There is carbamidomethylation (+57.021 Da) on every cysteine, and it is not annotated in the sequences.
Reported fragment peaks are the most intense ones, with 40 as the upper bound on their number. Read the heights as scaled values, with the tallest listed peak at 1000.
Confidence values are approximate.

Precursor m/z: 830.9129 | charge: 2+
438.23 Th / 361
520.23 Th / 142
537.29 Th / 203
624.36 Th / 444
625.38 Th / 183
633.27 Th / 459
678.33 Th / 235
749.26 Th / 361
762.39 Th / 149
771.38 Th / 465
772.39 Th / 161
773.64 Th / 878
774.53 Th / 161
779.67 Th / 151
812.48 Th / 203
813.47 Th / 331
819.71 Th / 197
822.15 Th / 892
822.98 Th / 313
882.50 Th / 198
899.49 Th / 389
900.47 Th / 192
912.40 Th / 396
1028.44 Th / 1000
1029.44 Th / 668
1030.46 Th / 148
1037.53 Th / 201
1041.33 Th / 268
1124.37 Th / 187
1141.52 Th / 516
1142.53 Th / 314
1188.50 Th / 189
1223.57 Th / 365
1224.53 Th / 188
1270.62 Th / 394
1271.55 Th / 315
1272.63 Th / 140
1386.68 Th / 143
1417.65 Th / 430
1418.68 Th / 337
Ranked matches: {"DKFEIEQFSVYQK": "firm, 99%"}
Modified residues: none
Molecular formula: C77H113N17O24
Explained intensity: 77%
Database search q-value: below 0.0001
Peak identities: y3 at 438.23, b4 at 520.23, y4 at 537.29, y5 at 624.36, y5 isotope at 625.38, b5 at 633.27, b6 at 762.39, y6 at 771.38, y6 isotope at 772.39, y12++ at 773.64, p-H2O++ at 822.15, y7-NH3 at 882.50, y7 at 899.49, y7 isotope at 900.47, y8 at 1028.44, y8 isotope at 1029.44, b8 at 1037.53, b9 at 1124.37, y9 at 1141.52, y9 isotope at 1142.53, b10 at 1223.57, b10 isotope at 1224.53, y10 at 1270.62, y10 isotope at 1271.55, b11 at 1386.68, y11 at 1417.65, y11 isotope at 1418.68

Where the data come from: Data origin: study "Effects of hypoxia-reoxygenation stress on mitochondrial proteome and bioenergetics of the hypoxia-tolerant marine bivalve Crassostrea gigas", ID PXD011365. The sample was obtained from Magallana gigas. Experimental condition: material: gill mitochondria; extract: phosphoprotein-enriched mitochondrial proteins. The proteins underwent trypsin digestion. MS2 resolution: low (0.5 m/z tolerance).